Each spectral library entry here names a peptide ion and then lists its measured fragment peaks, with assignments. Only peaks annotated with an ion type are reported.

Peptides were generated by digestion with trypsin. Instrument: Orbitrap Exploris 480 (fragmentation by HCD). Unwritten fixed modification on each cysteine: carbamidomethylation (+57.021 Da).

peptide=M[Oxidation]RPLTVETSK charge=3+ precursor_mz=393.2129
129.1022	100	y1-H2O
130.0862	18	y1-NH3
147.1129	36	y1
234.1452	6	y2
335.1949	6	y3
446.2248	5	y4-H2O
464.2328	7	y4
514.2797	7	b4
563.3062	5	y5
597.3187	4	b5-H2O
615.3311	5	b5
Estimated confidence: 0.99

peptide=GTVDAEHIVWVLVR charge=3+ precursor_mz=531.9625
131.0814	45	a2
141.0662	8	b2-H2O
159.0769	43	b2
159.0921	17	immonium W
175.1190	30	y1
215.1033	9	VD internal
223.1557	12	HI-CO internal
240.1343	15	b3-H2O
251.1507	11	HI internal
267.1093	10	EH internal
274.1877	8	y2
338.1471	10	AEH internal
346.6549	10	b7-H2O^2
387.2706	19	y3
453.1720	32	DAEH internal
486.3388	32	y4
511.3193	32	y8^2
611.3531	13	y10^2
668.8713	48	y11^2
672.4191	69	y5
710.3070	8	b7
718.4075	26	y12^2
771.4875	100	y6
884.5705	60	y7
1021.6280	17	y8
Estimated confidence: 0.99